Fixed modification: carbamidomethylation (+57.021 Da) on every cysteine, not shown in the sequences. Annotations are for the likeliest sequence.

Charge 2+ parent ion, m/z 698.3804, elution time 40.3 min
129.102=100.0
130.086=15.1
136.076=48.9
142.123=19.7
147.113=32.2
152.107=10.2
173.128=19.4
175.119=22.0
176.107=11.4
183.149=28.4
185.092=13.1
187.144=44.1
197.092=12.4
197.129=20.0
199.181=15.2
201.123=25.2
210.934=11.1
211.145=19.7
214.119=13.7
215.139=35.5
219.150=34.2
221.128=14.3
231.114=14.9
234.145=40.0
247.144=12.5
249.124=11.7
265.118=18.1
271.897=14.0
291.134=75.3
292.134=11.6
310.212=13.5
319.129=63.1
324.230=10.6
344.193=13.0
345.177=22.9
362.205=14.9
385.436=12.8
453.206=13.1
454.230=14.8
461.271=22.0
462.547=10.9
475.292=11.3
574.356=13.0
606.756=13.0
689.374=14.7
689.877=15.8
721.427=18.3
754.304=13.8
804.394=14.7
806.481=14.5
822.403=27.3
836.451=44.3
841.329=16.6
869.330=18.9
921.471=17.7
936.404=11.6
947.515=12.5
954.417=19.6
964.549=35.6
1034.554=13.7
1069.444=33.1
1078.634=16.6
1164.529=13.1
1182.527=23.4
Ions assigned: 147.11 [y1]; 234.15 [y2]; 362.21 [y3]; 475.29 [y4]; 574.36 [y5]; 721.43 [y6]; 836.45 [y7]; 964.55 [y8]; 319.13 [b2]; 822.40 [b6]; 921.47 [b7]; 1034.55 [b8]; 129.10 [y1-H2O]; 130.09 [y1-NH3]; 344.19 [y3-H2O]; 345.18 [y3-NH3]; 947.52 [y8-NH3]; 804.39 [b6-H2O]; 291.13 [a2]; 689.37 [precursor-H2O^2+]; 219.15 [internal FV-CO]; 247.14 [internal FV]; 136.08 [imm. Y]; 689.88 [precursor-H2O^2+ isotope]
Putative IDs: {"(+26)-EYLKDFVLQSK": 0.90}
PTMs: an acetaldehyde adduct on the N-terminus
Calculated mass: 1394.7446 Da
Explained intensity: 50%
Bond coverage: 9 of 10
Source protein: Uncharacterized protein (Fjoh_1080, A5FL04)
Position in protein: 140-150
Protein's organism: Flavobacterium johnsoniae
Observed mass: 1394.746 Da

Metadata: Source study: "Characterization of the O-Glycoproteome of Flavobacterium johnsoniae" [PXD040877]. Taxonomy: Flavobacterium johnsoniae UW101. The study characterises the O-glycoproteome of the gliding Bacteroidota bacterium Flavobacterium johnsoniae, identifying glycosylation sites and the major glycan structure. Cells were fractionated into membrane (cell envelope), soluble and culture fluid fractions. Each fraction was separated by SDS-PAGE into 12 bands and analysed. Enzyme used for proteolysis: trypsin. Spectra from Orbitrap Fusion Lumos.